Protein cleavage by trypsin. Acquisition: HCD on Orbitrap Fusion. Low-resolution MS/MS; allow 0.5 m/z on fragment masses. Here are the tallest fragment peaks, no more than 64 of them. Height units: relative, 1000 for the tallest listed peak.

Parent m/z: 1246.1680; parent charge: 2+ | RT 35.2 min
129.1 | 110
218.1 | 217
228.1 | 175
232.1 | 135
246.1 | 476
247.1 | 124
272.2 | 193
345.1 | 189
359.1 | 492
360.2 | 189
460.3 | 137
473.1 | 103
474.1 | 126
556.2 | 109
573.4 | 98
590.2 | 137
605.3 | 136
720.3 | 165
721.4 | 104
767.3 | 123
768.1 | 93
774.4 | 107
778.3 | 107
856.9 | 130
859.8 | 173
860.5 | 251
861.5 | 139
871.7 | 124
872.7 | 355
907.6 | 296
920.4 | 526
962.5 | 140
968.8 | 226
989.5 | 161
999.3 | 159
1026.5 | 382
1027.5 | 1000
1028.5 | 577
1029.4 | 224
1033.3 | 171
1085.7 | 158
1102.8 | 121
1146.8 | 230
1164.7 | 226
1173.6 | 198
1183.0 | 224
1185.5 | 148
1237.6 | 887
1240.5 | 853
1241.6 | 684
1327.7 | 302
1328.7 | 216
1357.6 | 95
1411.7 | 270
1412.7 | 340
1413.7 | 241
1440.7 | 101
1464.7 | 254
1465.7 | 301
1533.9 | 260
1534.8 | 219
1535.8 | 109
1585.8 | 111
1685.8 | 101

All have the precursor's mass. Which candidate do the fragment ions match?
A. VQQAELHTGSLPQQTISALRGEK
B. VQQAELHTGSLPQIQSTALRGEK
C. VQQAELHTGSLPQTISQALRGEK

Choice B, VQQAELHTGSLPQIQSTALRGEK. Matched b and y fragment ions: 12 for A, 16 for B and 12 for C.

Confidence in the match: very high
Explained peaks: 1237.6 = p-H2O^2; 1327.7 = y12; 907.6 = b8; 1146.8 = b11-H2O; 968.8 = y18^2; 1164.7 = b11; 1328.7 = y12 M+1; 228.1 = b2; 859.8 = b16^2; 1033.3 = y19^2 or b10-H2O; 989.5 = y9; 1085.7 = y10-NH3; 1102.8 = y10; 129.1 = y1-H2O; 556.2 = b5; 774.4 = y7; 1440.7 = y13; 1685.8 = y16